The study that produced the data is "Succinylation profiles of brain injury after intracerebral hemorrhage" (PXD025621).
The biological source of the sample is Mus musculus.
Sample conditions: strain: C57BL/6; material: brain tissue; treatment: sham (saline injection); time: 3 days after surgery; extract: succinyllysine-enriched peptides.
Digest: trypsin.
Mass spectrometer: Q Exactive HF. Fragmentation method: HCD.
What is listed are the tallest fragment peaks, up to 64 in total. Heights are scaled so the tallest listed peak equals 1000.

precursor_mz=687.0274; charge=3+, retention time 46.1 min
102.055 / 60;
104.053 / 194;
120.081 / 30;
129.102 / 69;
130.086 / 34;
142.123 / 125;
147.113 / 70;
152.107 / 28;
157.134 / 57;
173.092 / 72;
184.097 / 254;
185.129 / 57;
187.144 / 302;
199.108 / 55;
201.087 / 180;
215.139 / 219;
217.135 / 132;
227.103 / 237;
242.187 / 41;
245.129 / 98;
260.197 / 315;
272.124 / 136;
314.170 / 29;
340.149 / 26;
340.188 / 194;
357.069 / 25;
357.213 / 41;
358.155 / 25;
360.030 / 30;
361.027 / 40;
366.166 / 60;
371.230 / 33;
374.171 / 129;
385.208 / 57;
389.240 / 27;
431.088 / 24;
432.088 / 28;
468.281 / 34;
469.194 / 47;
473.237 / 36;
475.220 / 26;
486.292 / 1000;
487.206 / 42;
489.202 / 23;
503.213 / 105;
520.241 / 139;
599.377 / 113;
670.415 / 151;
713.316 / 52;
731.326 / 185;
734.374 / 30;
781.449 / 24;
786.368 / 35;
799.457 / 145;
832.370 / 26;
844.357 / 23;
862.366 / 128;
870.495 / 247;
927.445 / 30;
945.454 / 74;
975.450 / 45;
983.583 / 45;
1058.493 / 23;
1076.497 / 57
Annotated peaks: 147.11: y1; 260.20: y2; 389.24: y3; 486.29: y4; 599.38: y5; 670.42: y6; 799.46: y7; 870.50: y8; 983.58: y9; 215.14: b2; 945.45: b7; 473.24: b7++; 1076.50: b8; 129.10: y1-H2O; 130.09: y1-NH3; 242.19: y2-H2O; 371.23: y3-H2O; 468.28: y4-H2O; 781.45: y7-H2O; 927.45: b7-H2O; 1058.49: b8-H2O; 187.14: a2; 157.13: int(IA-CO); 173.09: int(AE-CO); 185.13: int(IA); 199.11: int(TP); 201.09: int(AE); 217.14: int(PF-CO); 227.10: int(PE); 245.13: int(PF); 272.12: int(AEA); 314.17: int(IAE); 340.19: int(IPE); 374.17: int(PFE); 385.21: int(IAEA); 469.19: int(EEK[Succinyl]-H2O); 475.22: int(TPFE); 487.21: int(EEK[Succinyl]); 489.20: int(EK[Succinyl]M); 503.21: int(PFEE); 731.33: int(PFEEK[Succinyl]); 862.37: int(PFEEK[Succinyl]M); 102.06: imm. E; 104.05: imm. M; 120.08: imm. F
Possible sequences:
#1 ITPFEEK[Succinyl]MIAEAIPELK - confident, 99%
Chemical formula: C94H151N19O30S | Monoisotopic mass: 2058.0595 Da | Precursor error: +0.4 ppm | Cleavages seen: 11 of 16 | Protein match: Malate dehydrogenase, mitochondrial (Mdh2, P08249) | Observed mass: 2058.060 Da | Stretches of unproven order: I1-T2, P3-K7